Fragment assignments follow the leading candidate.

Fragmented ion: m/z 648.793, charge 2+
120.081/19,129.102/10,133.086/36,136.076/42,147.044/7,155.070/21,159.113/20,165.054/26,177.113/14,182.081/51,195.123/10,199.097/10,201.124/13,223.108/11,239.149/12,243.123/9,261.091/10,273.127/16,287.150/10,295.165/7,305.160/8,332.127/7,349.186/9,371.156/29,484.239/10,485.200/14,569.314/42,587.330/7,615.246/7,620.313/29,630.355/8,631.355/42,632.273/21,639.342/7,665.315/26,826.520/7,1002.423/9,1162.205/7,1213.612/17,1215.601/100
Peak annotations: imm(Y) at 136.08, a2 at 159.11, y1 at 182.08, y2 at 295.17, internal MEA at 332.13, internal PSAD at 371.16, internal PSADL at 484.24, b6-NH3 at 615.25, b6 at 632.27, y6 at 665.32, b10 at 1002.42
First choice: SVMEANPSADLY
Estimated confidence: fairly high
Next best: none in contention
Monoisotopic mass: 1295.5704 Da
Intensity explained: 30%
Bond coverage: 3 of 11
Source protein: Phosphatidylinositol 4-kinase alpha (PI4KA, P42356)
Protein positions: 354-365
Observed mass: 1295.571 Da
Residues whose order the peaks leave open: S1-N6, P7-D10

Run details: This one is from Homo sapiens. Sample details: material: primary tumor tissue (colon); clinical group: colorectal adenocarcinoma; extract: HLA class I peptides (W6/32 immunoprecipitation). These peptides were analyzed without prior protease digestion. The measurements were made on Orbitrap Ascend.